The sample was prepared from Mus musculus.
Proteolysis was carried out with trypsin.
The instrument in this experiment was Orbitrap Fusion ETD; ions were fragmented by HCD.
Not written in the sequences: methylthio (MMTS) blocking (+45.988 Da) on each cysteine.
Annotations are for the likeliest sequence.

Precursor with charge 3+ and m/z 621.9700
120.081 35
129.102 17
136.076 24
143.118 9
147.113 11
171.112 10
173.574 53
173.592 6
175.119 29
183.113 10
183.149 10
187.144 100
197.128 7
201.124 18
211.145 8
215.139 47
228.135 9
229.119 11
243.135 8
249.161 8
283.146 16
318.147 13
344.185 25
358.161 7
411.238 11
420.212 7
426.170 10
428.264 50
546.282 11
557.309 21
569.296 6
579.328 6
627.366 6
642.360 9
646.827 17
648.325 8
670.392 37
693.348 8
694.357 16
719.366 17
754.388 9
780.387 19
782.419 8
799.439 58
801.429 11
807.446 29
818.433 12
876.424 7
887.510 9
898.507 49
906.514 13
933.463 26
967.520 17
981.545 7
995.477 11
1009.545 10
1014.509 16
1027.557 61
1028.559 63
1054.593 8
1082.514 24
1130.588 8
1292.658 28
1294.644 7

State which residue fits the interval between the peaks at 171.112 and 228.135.
Here the gap is 57.023, a match for glycine (G) with its residue mass of 57.021.

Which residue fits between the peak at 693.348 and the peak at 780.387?
The gap comes to 87.039. The residue that fits is serine (S), residue mass 87.032.

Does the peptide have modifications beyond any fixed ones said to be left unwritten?
No, none to report.

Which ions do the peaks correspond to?
175.119 → y1
546.282 → y4
693.348 → y5
780.387 → y6
995.477 → y8
1082.514 → y9
1292.658 → y11
646.827 → y11++
171.112 → b2
228.135 → b3
782.419 → b9
143.118 → a2
120.081 → immonium F

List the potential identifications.
LGGGSAEPLSSQSFSFHR
Confidence in the match: almost certain, 99%
Close rivals: none close
Likely co-fragmented peptide: TLEVEIEPGVR (2+), giving b2 215.139, b3 344.185, y4 428.264, y5 557.309, y6 670.392, y7 799.439, y8 898.507